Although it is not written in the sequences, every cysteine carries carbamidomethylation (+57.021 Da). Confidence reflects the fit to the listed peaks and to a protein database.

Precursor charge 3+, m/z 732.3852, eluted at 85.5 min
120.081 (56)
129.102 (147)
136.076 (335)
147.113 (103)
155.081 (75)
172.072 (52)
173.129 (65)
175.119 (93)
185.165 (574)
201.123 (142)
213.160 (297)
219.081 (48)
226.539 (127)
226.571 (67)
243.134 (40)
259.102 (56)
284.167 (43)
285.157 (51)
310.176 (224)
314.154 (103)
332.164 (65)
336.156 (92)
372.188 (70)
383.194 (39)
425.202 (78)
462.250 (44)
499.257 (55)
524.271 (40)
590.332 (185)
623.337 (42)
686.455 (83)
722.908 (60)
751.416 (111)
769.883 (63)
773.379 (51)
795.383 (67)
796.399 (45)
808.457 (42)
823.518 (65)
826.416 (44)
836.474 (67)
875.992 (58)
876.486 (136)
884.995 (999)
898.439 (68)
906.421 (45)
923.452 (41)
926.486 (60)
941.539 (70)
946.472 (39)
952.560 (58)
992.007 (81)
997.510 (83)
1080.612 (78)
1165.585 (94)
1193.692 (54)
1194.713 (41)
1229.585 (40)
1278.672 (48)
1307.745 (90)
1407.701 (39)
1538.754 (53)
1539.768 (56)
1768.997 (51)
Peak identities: 129.102 is y1-H2O; 136.076 is imm(Y); 147.113 is y1; 185.165 is a2; 213.160 is b2; 310.176 is y2; 314.154 is int(MSL-H2O); 332.164 is int(MSL); 425.202 is y3; 524.271 is y4; 623.337 is y5; 769.883 is y13²⁺; 795.383 is y7; 826.416 is y14²⁺; 906.421 is y8-NH3; 923.452 is y8; 926.486 is y16²⁺; 992.007 is y17²⁺; 1165.585 is y10; 1278.672 is y11; 1407.701 is y12; 1538.754 is y13; 1539.768 is y13 13C
Peptide call: LVMSLIMEINKQGDVVDYK (prob. 99%)
Calculated mass: 2194.1378 Da | Precursor error: -1.8 ppm | Cleavages seen: 14 of 18 | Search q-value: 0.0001 | Protein match: Ribonuclease R (rnr, H9UB40) | Location: 333-351 | Order not fixed by the main ion series: L1-V2, S4-L5, N10-K11, G13-D14

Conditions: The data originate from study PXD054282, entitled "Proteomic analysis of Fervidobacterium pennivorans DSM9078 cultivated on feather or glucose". The sample was obtained from Fervidobacterium pennivorans DSM 9078. Recorded for this sample: strain: DSM 9078; genome: CP003260. The digest was prepared with trypsin. Acquisition instrument: Orbitrap Exploris 480.